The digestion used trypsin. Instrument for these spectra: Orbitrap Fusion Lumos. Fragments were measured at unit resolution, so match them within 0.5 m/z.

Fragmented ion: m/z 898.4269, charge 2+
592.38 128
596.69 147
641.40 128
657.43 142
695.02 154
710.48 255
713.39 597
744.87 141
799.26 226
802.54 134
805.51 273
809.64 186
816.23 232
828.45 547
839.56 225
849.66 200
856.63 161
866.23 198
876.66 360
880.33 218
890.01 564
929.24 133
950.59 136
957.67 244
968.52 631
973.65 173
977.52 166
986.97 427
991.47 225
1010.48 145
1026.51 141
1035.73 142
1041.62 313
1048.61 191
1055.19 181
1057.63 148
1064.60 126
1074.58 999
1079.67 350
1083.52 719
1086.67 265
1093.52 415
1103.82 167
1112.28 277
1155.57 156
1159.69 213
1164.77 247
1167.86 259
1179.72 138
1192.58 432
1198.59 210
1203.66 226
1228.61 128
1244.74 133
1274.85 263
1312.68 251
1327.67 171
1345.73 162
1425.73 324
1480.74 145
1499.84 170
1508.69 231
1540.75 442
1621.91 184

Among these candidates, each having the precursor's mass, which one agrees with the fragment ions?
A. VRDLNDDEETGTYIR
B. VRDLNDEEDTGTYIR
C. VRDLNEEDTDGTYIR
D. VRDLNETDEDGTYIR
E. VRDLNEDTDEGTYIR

A (VRDLNDDEETGTYIR).

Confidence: 99%
Peaks accounted for: 592.38 (y5-NH3), 710.48 (y6), 713.39 (b6), 828.45 (b7), 839.56 (y7), 968.52 (y8), 1083.52 (y9), 1086.67 (b9), 1198.59 (y10), 1244.74 (b11), 1312.68 (y11), 1327.67 (b12-H2O), 1345.73 (b12), 1425.73 (y12), 1480.74 (a13), 1508.69 (b13), 1540.75 (y13), 1621.91 (b14)